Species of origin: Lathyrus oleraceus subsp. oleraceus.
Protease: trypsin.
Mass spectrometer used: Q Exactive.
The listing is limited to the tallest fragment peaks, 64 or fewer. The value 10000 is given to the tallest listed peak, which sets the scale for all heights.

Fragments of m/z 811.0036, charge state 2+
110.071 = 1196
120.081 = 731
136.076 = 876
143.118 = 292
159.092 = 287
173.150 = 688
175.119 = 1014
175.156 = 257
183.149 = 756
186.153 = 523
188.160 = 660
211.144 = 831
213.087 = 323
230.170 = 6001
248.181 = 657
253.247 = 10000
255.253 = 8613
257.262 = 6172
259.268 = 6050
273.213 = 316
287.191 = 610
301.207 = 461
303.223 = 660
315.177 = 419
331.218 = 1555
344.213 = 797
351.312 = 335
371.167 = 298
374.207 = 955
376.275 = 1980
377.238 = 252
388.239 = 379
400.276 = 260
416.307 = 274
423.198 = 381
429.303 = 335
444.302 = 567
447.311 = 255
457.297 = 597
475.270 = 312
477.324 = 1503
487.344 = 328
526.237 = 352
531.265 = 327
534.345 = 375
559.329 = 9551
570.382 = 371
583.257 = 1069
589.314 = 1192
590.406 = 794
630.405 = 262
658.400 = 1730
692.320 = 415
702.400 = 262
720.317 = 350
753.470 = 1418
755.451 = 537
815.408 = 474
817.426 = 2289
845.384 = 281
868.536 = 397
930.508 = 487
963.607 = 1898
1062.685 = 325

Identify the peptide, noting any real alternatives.
[+229.1629]-TLDVPIYITK[+229.1629]
ID confidence: confident
Other possibilities: none close

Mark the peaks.
136.076 immonium Y, 230.170 cleaved tag, 303.223 a1, 331.218 b1, 374.207 PIY internal, 376.275 y1, 416.307 a2, 444.302 b2, 477.324 y2, 559.329 b3, 590.406 y3, 630.405 a4, 658.400 b4, 753.470 y4, 755.451 b5, 868.536 b6, 963.607 y6, 1062.685 y7